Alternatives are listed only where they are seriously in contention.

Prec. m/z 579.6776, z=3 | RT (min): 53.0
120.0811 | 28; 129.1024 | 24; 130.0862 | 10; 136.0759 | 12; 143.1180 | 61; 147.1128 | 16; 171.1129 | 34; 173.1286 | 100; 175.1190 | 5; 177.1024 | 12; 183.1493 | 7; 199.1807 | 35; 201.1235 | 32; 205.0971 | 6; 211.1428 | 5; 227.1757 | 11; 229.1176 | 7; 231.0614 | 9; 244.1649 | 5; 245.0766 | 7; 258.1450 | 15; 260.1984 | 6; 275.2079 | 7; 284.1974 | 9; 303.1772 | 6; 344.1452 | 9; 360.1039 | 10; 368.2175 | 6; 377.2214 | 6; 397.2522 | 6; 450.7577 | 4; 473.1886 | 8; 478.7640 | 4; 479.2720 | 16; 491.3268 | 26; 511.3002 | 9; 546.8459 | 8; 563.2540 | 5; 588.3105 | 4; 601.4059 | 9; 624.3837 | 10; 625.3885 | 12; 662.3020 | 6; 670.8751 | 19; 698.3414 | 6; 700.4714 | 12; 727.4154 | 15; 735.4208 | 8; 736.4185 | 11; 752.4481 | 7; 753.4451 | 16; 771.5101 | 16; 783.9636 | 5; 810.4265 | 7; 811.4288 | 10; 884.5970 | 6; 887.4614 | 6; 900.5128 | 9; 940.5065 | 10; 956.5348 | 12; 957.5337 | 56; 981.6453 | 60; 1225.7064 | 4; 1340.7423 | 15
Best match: AVIIDDEPLAVNVIKK
Match probability: 0.99
Alternative assignments: none close
Molecular formula: C79H137N19O24
Theoretical neutral mass: 1736.0084 Da
Error: +1.5 ppm
Bonds covered: 11 of 15
Marked peaks:
| m/z | ion |
|---|---|
| 129.1024 | y1-H2O |
| 130.0862 | y1-NH3 |
| 143.1180 | a2 |
| 147.1128 | y1 |
| 171.1129 | b2 |
| 275.2079 | y2 |
| 284.1974 | b3 |
| 344.1452 | internal IDD |
| 360.1039 | internal DDE |
| 473.1886 | internal IDDE |
| 491.3268 | y9^2 |
| 546.8459 | y10-H2O^2 |
| 601.4059 | y5 |
| 670.8751 | y12^2 |
| 700.4714 | y6 |
| 727.4154 | y13^2 |
| 771.5101 | y7 |
| 783.9636 | y14^2 |
| 884.5970 | y8 |
| 981.6453 | y9 |
| 1225.7064 | y11 |
| 1340.7423 | y12 |

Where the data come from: The origin of the sample is Maribacter sp. MAR_2009_72. Conditions of this sample: strain: MAR_2009_72 (DSM 29384); material: cells; medium: HaHa_100V with 0.3 g/L casamino acids; treatment: galactose; dose: 2 g/L; time: harvest at OD600 0.25. Proteins were proteolysed with trypsin. Spectra from Q Exactive HF, fragmentation method HCD.